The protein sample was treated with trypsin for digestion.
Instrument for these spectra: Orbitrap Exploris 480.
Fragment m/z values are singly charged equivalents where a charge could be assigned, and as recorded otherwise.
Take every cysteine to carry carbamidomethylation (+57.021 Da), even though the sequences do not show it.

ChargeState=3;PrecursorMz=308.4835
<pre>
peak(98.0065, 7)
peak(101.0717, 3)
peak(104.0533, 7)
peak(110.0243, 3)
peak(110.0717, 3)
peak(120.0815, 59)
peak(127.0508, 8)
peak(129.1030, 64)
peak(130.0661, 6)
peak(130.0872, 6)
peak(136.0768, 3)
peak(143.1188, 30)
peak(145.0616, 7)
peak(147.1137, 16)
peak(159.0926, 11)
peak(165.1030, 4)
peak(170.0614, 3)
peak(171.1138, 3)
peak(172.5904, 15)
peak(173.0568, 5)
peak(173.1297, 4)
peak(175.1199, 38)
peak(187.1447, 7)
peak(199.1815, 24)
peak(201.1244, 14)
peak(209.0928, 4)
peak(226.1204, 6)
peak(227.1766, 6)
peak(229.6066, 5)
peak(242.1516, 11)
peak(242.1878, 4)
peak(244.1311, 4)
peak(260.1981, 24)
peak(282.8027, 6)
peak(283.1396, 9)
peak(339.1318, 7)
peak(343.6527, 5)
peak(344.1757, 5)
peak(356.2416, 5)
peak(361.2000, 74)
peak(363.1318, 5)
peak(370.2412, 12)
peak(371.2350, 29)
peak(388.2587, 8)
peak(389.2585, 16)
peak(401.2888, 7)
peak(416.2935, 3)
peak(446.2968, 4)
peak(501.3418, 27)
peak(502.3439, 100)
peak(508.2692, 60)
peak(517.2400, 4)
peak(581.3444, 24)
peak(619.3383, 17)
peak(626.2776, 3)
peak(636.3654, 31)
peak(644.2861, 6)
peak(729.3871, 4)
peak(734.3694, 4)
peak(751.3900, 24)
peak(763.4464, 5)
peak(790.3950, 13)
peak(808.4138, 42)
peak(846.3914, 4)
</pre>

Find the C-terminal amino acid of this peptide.
Arginine, symbol R.

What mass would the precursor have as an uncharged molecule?
922.429 Da, i.e. (m/z − 1.00728) × 3.

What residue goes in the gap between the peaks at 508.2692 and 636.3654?
The distance between the peaks is 128.0962, which fits the residue mass of lysine (K), 128.0950.

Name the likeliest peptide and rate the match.
DGDKFWR
Match confidence: 0.99

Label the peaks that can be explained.
361.2000 = y2 | 508.2692 = y3 | 120.0815 = immonium F | 808.4138 = y6 | 175.1199 = y1 | 636.3654 = y4 | 751.3900 = y5 | 619.3383 = y4-NH3 | 172.5904 = y2-NH3++ | 159.0926 = immonium W | 145.0616 = a2 | 344.1757 = y2-NH3 | 173.0568 = b2 | 734.3694 = y5-NH3 | 244.1311 = int. DK

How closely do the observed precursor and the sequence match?
Calculated m/z 308.4838 implies an error of -1.1 ppm.